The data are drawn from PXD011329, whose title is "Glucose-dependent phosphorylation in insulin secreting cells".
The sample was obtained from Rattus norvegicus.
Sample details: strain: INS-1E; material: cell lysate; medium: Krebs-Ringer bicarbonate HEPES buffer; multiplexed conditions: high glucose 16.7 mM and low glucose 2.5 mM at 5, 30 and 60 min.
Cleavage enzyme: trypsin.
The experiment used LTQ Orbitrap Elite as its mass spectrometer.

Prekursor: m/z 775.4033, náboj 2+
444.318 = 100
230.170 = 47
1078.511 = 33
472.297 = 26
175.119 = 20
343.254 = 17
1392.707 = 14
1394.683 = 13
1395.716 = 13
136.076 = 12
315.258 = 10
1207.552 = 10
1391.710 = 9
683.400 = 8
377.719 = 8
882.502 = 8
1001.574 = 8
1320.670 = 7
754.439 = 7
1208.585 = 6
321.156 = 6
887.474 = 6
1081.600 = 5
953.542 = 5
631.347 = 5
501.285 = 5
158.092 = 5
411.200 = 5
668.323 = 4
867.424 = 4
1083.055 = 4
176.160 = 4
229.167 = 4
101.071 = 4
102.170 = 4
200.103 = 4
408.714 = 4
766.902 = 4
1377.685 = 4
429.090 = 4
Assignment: (tmt)-LEPNAQAQMYR (0.99)
Mods: a TMT 6/10/11-plex tag on the N-terminus
Calculated monoisotopic mass: 1548.7922 Da
Precursor mass error: -0.1 ppm
Bond coverage: 8 of 10
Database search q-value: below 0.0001
Taxon: Rattus norvegicus
Observed mass: 1548.792 Da
Order taken from the database: P3-N4, M9-Y10
Fragment matches: 230.170 tag ion, 1078.511 y9, 472.297 b2, 175.119 y1, 343.254 b1, 136.076 immonium Y, 315.258 a1, 1207.552 y10, 683.400 b4, 882.502 b6, 754.439 b5, 321.156 y2-NH3, 1081.600 b8, 953.542 b7, 158.092 y1-NH3, 411.200 internal PNAQ, 668.323 y5, 867.424 y7, 101.071 immonium Q, 766.902 prec-NH3 2+